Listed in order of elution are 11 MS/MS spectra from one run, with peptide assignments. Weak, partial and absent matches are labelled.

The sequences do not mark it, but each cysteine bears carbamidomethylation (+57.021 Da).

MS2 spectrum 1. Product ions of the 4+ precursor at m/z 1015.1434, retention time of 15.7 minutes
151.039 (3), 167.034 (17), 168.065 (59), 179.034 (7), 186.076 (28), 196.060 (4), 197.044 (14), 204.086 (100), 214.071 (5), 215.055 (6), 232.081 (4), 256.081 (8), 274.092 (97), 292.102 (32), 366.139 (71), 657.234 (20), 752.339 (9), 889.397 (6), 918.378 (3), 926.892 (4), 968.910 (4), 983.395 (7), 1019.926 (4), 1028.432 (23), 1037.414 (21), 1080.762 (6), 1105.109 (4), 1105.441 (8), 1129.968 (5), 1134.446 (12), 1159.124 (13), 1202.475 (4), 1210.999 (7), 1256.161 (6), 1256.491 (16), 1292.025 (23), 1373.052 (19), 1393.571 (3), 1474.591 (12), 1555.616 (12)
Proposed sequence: none found

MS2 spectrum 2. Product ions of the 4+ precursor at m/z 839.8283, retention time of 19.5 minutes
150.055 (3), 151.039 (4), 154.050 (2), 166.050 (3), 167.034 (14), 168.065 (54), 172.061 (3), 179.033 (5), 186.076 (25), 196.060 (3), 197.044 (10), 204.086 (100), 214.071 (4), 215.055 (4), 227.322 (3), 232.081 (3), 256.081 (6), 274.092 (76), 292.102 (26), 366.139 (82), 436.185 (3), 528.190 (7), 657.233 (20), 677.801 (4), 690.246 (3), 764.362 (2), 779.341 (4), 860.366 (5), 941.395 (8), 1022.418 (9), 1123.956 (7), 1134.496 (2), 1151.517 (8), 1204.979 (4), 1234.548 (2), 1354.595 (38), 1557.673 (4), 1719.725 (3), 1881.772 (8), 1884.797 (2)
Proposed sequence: CIN[+2204.7724]QSICEK (0.90)
Modified residues: an N-glycan of composition HexNAc4Hex5NeuAc2 on N3 | Monoisotopic mass: 3355.2835 Da | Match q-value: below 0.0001
Assignments: HexNAc-2H2O oxonium 168.065; HexNAc-H2O oxonium 186.076; HexNAc oxonium 204.086; NeuAc-H2O oxonium 274.092; NeuAc oxonium 292.102; HexHexNAc oxonium 366.139; y3 436.185; Hex2HexNAc oxonium 528.190; HexHexNAcNeuAc oxonium 657.233; Y1^2 677.801; y6 764.362; Y2^2 779.341; Y3^2 860.366; Y4^2 941.395; Y5^2 1022.418; Y0 1151.517; Y1 1354.595; Y2 1557.673; Y3 1719.725; Y4 1881.772

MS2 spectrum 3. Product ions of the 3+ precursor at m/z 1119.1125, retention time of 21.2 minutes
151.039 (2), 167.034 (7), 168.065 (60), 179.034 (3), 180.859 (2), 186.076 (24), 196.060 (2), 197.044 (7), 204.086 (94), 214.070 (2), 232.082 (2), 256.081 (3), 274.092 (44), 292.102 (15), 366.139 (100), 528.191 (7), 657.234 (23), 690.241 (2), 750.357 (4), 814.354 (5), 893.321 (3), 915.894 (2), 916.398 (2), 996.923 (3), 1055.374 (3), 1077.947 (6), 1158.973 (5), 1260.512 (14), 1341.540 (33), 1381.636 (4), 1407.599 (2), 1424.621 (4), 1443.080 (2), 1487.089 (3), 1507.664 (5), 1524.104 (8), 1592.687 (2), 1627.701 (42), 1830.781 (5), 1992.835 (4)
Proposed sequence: no peptide assigned

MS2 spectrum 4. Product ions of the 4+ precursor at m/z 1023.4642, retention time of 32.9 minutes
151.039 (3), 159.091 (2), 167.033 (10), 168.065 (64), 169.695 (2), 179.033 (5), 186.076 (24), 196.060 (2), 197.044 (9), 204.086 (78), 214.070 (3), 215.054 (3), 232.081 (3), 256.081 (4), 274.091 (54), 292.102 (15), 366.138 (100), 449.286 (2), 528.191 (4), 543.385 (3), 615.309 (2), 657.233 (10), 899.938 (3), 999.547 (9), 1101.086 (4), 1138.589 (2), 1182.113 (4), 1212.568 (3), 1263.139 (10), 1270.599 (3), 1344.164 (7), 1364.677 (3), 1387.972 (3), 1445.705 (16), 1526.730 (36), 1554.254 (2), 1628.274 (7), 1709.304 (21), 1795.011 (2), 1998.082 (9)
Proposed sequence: unknown

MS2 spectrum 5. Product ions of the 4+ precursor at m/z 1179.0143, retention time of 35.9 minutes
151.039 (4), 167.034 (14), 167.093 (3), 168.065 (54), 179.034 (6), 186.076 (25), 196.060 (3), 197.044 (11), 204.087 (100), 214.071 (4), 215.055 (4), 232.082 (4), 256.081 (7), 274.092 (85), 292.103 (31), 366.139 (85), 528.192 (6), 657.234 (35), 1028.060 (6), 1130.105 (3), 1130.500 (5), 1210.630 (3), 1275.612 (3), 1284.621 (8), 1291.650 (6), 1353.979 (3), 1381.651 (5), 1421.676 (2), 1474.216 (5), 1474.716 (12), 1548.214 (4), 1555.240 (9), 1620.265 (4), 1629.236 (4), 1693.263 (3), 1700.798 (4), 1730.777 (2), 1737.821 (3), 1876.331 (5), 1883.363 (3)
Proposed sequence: unidentified

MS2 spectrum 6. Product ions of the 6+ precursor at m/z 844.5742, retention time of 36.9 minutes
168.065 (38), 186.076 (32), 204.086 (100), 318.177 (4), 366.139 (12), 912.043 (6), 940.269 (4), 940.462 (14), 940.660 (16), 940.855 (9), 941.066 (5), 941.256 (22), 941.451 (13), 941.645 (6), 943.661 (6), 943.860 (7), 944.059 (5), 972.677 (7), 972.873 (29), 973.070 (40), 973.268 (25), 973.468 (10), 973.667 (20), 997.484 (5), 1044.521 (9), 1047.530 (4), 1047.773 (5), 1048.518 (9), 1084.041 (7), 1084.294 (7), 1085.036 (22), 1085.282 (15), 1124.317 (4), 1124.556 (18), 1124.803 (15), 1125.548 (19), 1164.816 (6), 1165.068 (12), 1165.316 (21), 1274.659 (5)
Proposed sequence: not identified

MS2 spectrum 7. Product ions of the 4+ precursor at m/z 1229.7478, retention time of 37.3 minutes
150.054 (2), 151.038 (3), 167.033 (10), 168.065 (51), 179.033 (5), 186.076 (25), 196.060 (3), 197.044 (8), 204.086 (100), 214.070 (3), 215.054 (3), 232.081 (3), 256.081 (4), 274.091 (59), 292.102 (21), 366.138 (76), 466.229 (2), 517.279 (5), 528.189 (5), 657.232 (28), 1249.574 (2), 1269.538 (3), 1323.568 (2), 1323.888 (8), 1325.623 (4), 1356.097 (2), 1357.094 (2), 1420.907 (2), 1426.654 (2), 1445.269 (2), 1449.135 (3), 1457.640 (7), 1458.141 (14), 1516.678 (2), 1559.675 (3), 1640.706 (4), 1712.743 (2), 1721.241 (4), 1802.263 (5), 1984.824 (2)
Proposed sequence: unassigned

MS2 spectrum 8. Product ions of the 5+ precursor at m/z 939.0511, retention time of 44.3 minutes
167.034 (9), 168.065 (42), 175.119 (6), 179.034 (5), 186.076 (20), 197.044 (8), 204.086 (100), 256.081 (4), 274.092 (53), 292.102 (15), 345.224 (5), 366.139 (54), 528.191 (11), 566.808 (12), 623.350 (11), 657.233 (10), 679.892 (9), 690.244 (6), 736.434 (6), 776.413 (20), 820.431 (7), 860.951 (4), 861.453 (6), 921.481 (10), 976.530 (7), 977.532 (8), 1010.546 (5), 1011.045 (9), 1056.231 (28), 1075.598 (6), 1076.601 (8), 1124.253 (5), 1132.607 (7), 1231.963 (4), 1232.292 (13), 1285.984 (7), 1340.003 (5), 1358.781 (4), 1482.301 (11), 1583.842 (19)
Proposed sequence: LSLHRPALEDLLLGSEANLTCTLTGLR carrying about 1728 Da of N-glycan of unsettled composition (0.90)
Assignments: HexNAc-2H2O oxonium 168.065; y1 175.119; HexNAc-H2O oxonium 186.076; HexNAc oxonium 204.086; y3 345.224; HexHexNAc oxonium 366.139; Hex2HexNAc oxonium 528.191; b10^2 566.808; b11^2 623.350; b12^2 679.892; b13^2 736.434; y7 820.431; y8 921.481; Y1^3 1056.231; b10 1132.607; Y4^3 1231.963; Y4^3 iso1 1232.292; Y5^3 1285.984; b12 1358.781; Y0^2 1482.301; Y1^2 1583.842

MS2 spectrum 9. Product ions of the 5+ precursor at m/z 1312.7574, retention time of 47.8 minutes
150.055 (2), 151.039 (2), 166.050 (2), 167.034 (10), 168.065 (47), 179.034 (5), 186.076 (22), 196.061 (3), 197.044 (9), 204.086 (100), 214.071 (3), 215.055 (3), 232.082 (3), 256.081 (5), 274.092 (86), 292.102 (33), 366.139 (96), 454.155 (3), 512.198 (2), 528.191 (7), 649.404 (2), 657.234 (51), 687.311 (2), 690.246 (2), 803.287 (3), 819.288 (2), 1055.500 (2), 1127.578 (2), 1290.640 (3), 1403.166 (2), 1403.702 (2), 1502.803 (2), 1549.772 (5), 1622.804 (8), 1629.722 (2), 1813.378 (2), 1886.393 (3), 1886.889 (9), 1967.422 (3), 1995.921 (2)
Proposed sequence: no peptide assigned

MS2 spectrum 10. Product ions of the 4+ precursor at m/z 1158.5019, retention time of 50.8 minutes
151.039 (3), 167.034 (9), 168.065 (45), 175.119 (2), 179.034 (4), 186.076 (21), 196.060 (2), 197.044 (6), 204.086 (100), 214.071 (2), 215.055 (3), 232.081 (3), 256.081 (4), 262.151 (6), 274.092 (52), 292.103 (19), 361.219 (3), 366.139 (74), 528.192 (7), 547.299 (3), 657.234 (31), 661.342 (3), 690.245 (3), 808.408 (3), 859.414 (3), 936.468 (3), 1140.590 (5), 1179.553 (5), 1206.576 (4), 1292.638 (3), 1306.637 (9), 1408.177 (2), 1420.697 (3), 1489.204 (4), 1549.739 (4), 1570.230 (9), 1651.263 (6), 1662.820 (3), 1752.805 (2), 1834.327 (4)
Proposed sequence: MLNTSSLLEQLNEQFNWVSR, glycosylated (about 2222 Da of glycan, composition uncertain) (0.90)
Assignments: HexNAc-2H2O oxonium 168.065; y1 175.119; HexNAc-H2O oxonium 186.076; HexNAc oxonium 204.086; y2 262.151; NeuAc-H2O oxonium 274.092; NeuAc oxonium 292.103; y3 361.219; HexHexNAc oxonium 366.139; Hex2HexNAc oxonium 528.192; y4 547.299; HexHexNAcNeuAc oxonium 657.234; y5 661.342; y6 808.408; y7 936.468; y9 1179.553; y10 1292.638; Y1^2 1306.637; Y2^2 1408.177; y11 1420.697; Y3^2 1489.204; y12 1549.739; Y4^2 1570.230; Y5^2 1651.263; y13 1662.820

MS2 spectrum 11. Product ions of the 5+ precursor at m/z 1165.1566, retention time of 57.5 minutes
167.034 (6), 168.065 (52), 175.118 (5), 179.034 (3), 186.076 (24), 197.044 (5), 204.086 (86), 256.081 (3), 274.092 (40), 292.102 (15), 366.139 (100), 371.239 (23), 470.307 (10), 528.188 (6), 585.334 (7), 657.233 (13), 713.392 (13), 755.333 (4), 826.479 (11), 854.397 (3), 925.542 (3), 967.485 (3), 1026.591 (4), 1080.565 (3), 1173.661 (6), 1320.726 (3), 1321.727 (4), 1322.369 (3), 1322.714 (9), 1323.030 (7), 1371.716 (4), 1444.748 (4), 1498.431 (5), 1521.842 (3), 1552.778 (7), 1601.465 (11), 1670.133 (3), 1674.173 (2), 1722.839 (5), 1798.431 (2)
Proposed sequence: no reliable match

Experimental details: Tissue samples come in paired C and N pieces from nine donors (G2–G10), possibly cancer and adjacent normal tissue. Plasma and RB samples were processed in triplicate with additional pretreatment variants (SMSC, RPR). Sample conditions: material: plasma. The protein sample was treated with trypsin for digestion. Fragmentation technique: HCD.